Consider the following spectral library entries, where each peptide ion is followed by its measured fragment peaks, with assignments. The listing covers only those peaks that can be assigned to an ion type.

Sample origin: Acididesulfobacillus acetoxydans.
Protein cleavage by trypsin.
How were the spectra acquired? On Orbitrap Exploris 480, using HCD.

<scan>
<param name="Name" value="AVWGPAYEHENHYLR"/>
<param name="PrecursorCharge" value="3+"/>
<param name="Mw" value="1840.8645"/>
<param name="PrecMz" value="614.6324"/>
<x>110.071 136.076 143.119 159.092 171.112 175.120 288.202 630.789 702.373 714.841 743.347 743.853 836.392 836.895</x>
<height>26.04 28.67 90.91 100.00 41.43 91.40 31.82 25.77 32.48 79.52 84.72 94.41 49.81 75.41</height>
<label>"imm H" "imm Y" "a2" "imm W" "b2" "y1" "y2" "y9++" "y5" "y11++" "y12++" "y12++ 13C" "y13++" "y13++ 13C"</label>
</scan>
Confidence: 99%

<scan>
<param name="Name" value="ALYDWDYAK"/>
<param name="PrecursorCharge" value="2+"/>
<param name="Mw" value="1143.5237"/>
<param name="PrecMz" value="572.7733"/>
<x>129.103 136.077 147.114 157.134 159.093 185.129 218.152 251.105 279.101 302.115 381.217 417.145 465.178 496.242 580.208 682.323 797.352 960.416</x>
<height>16.33 62.50 12.78 100.00 8.34 34.77 10.03 6.80 9.79 7.20 20.14 10.67 6.60 14.01 15.37 46.66 53.03 87.70</height>
<label>"y1-H2O" "imm Y" "y1" "a2" "imm W" "b2" "y2" "YD-CO internal" "YD internal" "DW internal" "y3" "DWD internal" "YDW internal" "y4" "YDWD internal" "y5" "y6" "y7"</label>
</scan>
Confidence: 99%

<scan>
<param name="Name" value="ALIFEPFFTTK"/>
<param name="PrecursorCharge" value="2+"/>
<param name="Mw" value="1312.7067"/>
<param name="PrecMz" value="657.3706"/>
<x>120.081 129.103 157.135 185.130 233.167 245.130 261.163 298.216 349.210 496.280 740.400 869.442 1016.525 1129.598</x>
<height>100.00 42.48 45.21 44.53 16.24 11.64 10.94 11.08 8.54 13.59 58.98 20.25 42.99 12.27</height>
<label>"imm F" "y1-H2O" "a2" "b2" "IF-CO internal" "PF internal" "IF internal" "b3" "y3" "y4" "y6" "y7" "y8" "y9"</label>
</scan>
Confidence: 90%

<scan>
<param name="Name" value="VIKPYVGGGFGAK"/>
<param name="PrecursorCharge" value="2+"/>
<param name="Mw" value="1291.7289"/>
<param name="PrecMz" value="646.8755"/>
<x>120.081 129.103 147.113 185.165 213.160 214.119 540.800 593.305 692.371 855.435 952.492</x>
<height>8.62 100.00 8.55 14.96 6.00 8.72 20.86 10.88 7.96 12.38 65.66</height>
<label>"imm F" "y1-H2O" "y1" "a2" "b2" "VGG internal" "y11++" "y7" "y8" "y9" "y10"</label>
</scan>
Confidence: 99%

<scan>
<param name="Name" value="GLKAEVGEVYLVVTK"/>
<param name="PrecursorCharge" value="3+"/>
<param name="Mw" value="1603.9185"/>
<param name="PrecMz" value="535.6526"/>
<x>102.056 129.103 136.077 143.119 187.073 248.162 277.157 347.231 446.300 499.291 559.384 655.377 722.452 784.423</x>
<height>35.18 25.00 71.53 23.33 23.83 52.25 20.36 30.03 55.91 22.20 60.60 25.10 100.00 83.59</height>
<label>"imm E" "y1-H2O" "imm Y" "a2" "GE internal" "y2" "YL internal" "y3" "y4" "b5" "y5" "b7" "y6" "b8"</label>
</scan>
Confidence: 99%